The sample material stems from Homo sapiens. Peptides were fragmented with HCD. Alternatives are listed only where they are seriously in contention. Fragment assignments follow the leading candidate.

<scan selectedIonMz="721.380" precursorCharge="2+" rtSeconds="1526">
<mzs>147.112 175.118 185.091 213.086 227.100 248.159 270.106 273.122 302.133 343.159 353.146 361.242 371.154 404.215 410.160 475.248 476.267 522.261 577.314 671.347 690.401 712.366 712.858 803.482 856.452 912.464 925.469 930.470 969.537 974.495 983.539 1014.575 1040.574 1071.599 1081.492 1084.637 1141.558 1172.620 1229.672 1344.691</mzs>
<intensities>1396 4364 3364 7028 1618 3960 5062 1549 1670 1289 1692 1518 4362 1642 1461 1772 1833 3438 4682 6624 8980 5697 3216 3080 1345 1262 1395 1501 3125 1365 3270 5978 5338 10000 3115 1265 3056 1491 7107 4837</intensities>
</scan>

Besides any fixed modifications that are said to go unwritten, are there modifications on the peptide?
No reportable modification.

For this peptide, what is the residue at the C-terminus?
That is lysine (K).

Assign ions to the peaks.
147.112 y1
248.159 y2
361.242 y3
476.267 y4
577.314 y5
690.401 y6
803.482 y7
1014.575 y9
1071.599 y10
1229.672 y12
1344.691 y13
213.086 b2
270.106 b3
371.154 b4
353.146 b4-H2O
410.160 b5-H2O
185.091 a2
343.159 a4
712.366 precursor-H2O²⁺
712.858 precursor-NH3²⁺

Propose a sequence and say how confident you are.
1. PDGTGPNILTDITK [99%]